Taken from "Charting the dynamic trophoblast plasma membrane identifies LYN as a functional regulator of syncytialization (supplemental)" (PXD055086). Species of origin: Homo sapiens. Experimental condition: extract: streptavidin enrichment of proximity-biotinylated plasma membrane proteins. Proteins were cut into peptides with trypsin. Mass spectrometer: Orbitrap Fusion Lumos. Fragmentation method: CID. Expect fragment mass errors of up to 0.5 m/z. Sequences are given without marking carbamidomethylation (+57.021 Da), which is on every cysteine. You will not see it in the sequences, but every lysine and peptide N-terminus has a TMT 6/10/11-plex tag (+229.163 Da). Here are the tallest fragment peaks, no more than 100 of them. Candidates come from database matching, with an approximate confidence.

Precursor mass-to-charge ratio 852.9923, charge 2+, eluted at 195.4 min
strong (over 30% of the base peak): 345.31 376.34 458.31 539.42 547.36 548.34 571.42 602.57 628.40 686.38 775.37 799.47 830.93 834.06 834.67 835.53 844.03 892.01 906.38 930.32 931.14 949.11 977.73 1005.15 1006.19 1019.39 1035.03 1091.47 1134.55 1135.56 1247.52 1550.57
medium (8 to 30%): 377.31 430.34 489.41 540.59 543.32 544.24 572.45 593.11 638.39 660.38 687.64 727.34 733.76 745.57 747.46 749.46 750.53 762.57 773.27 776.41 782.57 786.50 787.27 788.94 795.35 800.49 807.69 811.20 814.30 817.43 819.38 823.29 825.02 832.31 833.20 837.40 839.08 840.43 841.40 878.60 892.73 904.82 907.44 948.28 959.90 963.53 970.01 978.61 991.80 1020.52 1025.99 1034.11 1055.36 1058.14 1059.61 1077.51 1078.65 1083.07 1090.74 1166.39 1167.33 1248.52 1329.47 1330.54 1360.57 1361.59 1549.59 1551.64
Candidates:
1. DLLGFMLFYK	almost certain
Mods: only the fixed ones
Monoisotopic mass: 1703.9726 Da
Mass error: -1.5 ppm
Share of listed intensity explained: 40%
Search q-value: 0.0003
Protein: Insulin receptor (INSR, P06213)
Residues whose order the peaks leave open: F8-Y9
Matched peaks:
b1	345.31
y1	376.34
y1 isotope	377.31
a2	430.34
b2	458.31
y2 or y6++	539.42
a3	543.32
b3	571.42
b3 isotope	572.45
b4	628.40
y3	686.38
b5	775.37
b5 isotope	776.41
y4	799.47
y4 isotope	800.49
precursor-H2O++	844.03
b6	906.38
b6 isotope	907.44
y5	930.32
b7	1019.39
b7 isotope	1020.52
y6	1077.51
y6 isotope	1078.65
y7	1134.55
y7 isotope	1135.56
y8	1247.52
y8 isotope	1248.52
y9	1360.57
y9 isotope	1361.59